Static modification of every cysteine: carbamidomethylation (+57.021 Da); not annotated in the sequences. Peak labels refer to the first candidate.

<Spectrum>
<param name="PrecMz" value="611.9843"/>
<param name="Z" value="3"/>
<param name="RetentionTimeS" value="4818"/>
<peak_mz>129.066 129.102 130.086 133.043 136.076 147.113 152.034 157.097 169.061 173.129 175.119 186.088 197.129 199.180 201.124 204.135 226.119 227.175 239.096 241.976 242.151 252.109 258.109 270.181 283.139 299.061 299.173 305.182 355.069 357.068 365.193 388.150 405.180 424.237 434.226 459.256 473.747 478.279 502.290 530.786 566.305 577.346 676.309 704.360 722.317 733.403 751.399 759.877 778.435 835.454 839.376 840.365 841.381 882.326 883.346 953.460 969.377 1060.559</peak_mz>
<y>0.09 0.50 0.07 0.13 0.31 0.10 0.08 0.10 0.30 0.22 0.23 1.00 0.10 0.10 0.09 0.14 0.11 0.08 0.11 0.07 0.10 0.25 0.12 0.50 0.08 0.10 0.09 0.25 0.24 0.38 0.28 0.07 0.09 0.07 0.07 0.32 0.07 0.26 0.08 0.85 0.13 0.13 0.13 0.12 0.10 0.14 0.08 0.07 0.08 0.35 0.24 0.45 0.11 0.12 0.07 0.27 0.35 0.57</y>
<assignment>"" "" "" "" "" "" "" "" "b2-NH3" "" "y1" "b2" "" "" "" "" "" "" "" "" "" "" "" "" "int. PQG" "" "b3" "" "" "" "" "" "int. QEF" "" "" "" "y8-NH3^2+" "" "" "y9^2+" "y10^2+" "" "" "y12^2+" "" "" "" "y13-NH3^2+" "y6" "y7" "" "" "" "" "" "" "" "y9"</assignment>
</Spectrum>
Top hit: GQIQEFAPQGPHQLQR
Assignment confidence: 99%
Also possible: none in contention
Chemical formula: C80H124N26O24; Error: +1.6 ppm; Explained intensity: 35%; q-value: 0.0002; Protein's organism: Caenorhabditis elegans; Observed mass: 1832.931 Da

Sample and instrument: Species sampled: Caenorhabditis elegans. Proteins were cut into peptides with trypsin. Fragmentation by HCD; spectra measured on Q Exactive HF.